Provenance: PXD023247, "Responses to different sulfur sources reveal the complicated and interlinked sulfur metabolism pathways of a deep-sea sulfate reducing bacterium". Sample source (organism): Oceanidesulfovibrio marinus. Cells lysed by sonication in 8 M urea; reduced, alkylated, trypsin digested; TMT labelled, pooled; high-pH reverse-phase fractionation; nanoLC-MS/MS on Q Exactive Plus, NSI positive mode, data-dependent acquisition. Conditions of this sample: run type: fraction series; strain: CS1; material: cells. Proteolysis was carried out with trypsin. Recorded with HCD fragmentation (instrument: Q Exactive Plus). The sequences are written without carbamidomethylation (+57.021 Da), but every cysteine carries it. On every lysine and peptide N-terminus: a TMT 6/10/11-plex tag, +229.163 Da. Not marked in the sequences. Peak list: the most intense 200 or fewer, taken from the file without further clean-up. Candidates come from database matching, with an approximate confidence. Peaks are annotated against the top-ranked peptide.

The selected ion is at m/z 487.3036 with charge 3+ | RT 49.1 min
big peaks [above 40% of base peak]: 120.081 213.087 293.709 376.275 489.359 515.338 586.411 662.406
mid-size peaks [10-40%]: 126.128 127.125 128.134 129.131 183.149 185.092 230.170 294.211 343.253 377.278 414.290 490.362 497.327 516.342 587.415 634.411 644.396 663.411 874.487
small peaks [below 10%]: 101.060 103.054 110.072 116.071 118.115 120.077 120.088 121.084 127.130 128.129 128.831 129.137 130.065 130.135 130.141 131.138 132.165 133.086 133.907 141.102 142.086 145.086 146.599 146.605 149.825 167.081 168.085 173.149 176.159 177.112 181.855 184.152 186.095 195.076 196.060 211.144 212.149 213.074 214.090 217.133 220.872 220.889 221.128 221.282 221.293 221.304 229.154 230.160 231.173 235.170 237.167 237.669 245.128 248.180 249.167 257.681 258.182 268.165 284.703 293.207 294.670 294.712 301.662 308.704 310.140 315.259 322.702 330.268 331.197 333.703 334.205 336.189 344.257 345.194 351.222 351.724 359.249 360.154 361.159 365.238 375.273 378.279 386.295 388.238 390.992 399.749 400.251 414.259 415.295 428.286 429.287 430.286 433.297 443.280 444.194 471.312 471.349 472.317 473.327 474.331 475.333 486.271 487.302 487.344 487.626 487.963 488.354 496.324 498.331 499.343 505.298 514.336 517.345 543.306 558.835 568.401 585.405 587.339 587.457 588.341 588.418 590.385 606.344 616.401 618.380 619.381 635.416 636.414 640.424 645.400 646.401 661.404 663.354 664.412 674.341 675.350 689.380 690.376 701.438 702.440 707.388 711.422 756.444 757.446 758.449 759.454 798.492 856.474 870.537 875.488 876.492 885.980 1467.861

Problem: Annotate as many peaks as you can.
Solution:
376.275	y1 +K
489.359	y2 +L
586.411	y3 +P
293.709	y3^2+
701.438	y4 +D
351.222	y4^2+
798.492	y5 +P
399.749	y5^2+
343.253	b1 +L
414.290	b2 +A
515.338	b3 +T
662.406	b4 +F
874.487	b6 +PD
359.249	y1-NH3
471.349	y2-H2O
568.401	y3-H2O
497.327	b3-H2O
644.396	b4-H2O
856.474	b6-H2O
315.259	a1
386.295	a2
634.411	a4
487.302	prec^3+
183.149	int. PL-CO
185.092	int. PD-CO
211.144	int. PL
213.087	int. PD
217.133	int. FP-CO
245.128	int. FP
310.140	int. PDP
360.154	int. FPD
120.081	F immonium
230.170	tag ion
126.128	tag reporter
127.125	tag reporter
127.130	tag reporter
128.129	tag reporter
128.134	tag reporter
129.131	tag reporter
129.137	tag reporter
130.135	tag reporter
130.141	tag reporter
131.138	tag reporter
121.084	F immonium M+1
184.152	int. PL-CO M+1
186.095	int. PD-CO M+1
212.149	int. PL M+1
214.090	int. PD M+1
231.173	tag ion M+1
294.211	y3^2+ M+1
294.712	y3^2+ M+2
344.257	b1 M+1
351.724	y4^2+ M+1
361.159	int. FPD M+1
377.278	y1 M+1
378.279	y1 M+2
400.251	y5^2+ M+1
415.295	b2 M+1
490.362	y2 M+1
498.331	b3-H2O M+1
516.342	b3 M+1
517.345	b3 M+2
587.415	y3 M+1
588.418	y3 M+2
635.416	a4 M+1
636.414	a4 M+2
645.400	b4-H2O M+1
646.401	b4-H2O M+2
663.411	b4 M+1
664.412	b4 M+2
702.440	y4 M+1
875.488	b6 M+1
876.492	b6 M+2

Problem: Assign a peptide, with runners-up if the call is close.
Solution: LATFPDPLK (0.99)

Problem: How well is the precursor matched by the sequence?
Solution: Calculation gives m/z 487.3023, hence an error of +2.6 ppm.

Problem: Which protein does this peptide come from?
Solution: Pyridoxine 5'-phosphate synthase (pdxJ, A0A6P1ZJU8), residues 19 to 27.

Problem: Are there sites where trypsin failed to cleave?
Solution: Count: 0.